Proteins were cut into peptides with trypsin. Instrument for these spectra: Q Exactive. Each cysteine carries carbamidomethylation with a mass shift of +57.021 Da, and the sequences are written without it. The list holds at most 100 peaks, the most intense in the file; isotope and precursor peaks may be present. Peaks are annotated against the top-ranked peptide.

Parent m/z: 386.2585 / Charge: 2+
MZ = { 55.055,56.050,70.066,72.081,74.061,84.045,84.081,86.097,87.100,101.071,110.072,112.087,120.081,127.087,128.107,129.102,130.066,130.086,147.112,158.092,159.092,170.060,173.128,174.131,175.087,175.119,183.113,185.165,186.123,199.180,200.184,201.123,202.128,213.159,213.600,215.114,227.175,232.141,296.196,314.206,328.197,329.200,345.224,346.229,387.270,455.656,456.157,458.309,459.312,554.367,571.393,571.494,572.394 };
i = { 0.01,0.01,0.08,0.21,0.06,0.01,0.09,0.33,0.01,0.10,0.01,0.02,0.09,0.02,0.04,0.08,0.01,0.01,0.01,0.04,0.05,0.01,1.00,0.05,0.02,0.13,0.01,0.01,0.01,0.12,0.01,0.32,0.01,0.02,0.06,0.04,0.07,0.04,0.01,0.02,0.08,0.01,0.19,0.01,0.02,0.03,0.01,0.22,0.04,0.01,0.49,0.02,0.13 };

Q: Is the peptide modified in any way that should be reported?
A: No, there is none to report.

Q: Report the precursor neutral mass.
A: Evaluating 2 × (m/z − 1.00728) gives 770.502 Da.

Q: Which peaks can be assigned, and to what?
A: 175.119 y1, 232.141 y2, 345.224 y3, 458.309 y4, 571.393 y5, 201.123 b2, 314.206 b3, 158.092 y1-NH3, 215.114 y2-NH3, 328.197 y3-NH3, 554.367 y5-NH3, 183.113 b2-H2O, 296.196 b3-H2O, 74.061 a1, 173.128 a2, 185.165 internal VL-CO, 199.180 internal LI-CO, 213.159 internal VL, 227.175 internal LI, 72.081 imm(V), 86.097 imm(L/I), 112.087 imm(R-NH3), 87.100 imm(L/I) 13C, 174.131 a2 13C, 200.184 internal LI-CO 13C, 202.128 b2 13C, 329.200 y3-NH3 13C, 346.229 y3 13C, 459.312 y4 13C, 572.394 y5 13C

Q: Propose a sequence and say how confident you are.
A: TVLILGR
Match confidence: 0.95

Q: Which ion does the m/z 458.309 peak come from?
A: The ion at m/z 458.309 is y4, corresponding to the last 4 residues (ILGR), charge 1+.